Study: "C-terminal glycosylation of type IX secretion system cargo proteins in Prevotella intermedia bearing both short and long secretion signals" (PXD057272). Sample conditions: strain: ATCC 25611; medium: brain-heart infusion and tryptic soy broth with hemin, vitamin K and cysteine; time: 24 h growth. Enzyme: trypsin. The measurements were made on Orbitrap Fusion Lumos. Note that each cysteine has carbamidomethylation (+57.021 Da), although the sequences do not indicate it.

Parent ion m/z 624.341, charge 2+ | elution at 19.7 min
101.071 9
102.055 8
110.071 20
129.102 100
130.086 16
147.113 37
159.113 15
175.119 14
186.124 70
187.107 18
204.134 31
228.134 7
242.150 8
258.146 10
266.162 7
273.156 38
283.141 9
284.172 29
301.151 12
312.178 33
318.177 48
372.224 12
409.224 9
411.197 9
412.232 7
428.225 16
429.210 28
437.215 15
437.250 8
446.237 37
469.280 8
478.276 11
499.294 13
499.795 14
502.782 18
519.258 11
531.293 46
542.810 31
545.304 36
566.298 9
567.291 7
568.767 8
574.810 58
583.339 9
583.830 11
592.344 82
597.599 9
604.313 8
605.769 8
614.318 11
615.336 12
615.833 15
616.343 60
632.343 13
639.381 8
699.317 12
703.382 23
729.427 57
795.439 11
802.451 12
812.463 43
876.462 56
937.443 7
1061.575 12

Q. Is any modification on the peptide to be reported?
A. Yes. Reportable: oxidation on M5.

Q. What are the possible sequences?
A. {"VSGKM[+15.9949]LAVQNGK": "99%"}

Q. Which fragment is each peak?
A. 101.07 immonium Q, 129.10 y1-H2O, 130.09 y1-NH3, 147.11 y1, 159.11 a2, 186.12 y2-H2O, 187.11 b2, 204.13 y2, 228.13 int VQ, 273.16 int SGK, 301.15 y3-NH3, 318.18 y3, 372.22 b4, 428.23 y4-H2O, 429.21 y4-NH3, 446.24 y4, 499.29 y10-CH4SO^2, 499.80 y10-CH4SO^2 13C, 502.78 y9^2, 519.26 b5, 531.29 y10^2, 542.81 y11-CH4SO^2, 545.30 y5, 566.30 y11-NH3^2, 574.81 y11^2, 592.34 precursor-CH4SO^2, 615.34 precursor-H2O^2, 615.83 precursor-NH3^2, 616.34 y6, 632.34 b6, 639.38 b7-CH4SO, 703.38 b7, 729.43 y7, 802.45 b8, 812.46 y8-CH4SO, 876.46 y8, 1061.58 y10

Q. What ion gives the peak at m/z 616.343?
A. The peak at m/z 616.343 is y6: the last 6 residues (AVQNGK), charge 1+.

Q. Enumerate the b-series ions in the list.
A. b2, b4, b5, b6, b7 and b8.